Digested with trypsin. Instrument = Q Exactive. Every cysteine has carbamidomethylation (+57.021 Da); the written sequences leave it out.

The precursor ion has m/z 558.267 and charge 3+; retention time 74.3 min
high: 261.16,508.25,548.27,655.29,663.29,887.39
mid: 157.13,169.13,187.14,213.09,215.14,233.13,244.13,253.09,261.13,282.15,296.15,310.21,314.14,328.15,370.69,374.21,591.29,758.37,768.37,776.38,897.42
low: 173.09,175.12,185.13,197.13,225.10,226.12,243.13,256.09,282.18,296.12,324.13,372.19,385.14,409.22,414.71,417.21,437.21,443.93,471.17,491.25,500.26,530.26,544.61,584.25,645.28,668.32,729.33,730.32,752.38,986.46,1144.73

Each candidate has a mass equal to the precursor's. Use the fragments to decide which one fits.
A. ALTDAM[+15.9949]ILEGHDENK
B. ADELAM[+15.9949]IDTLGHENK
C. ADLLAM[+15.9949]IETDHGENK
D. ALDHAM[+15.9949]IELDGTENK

D, which is ALDHAM[+15.9949]IELDGTENK.

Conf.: near certain
Labelled peaks:
261.16: y2
491.25: y4
548.27: y5
663.29: y6
776.38: y7
185.13: b2
437.21: b4
508.25: b5
655.29: b6
328.15: b6²⁺
768.37: b7
897.42: b8
244.13: y2-NH3
372.19: y3-H2O
530.26: y5-H2O
645.28: y6-H2O
758.37: y7-H2O
591.29: b6-CH4SO
157.13: a2
409.22: a4
215.14: int. IE-CO
225.10: int. DH-CO
233.13: int. M[+15.9949]I-CO
243.13: int. IE
253.09: int. DH
261.13: int. M[+15.9949]I
324.13: int. DHA
471.17: int. DHAM[+15.9949]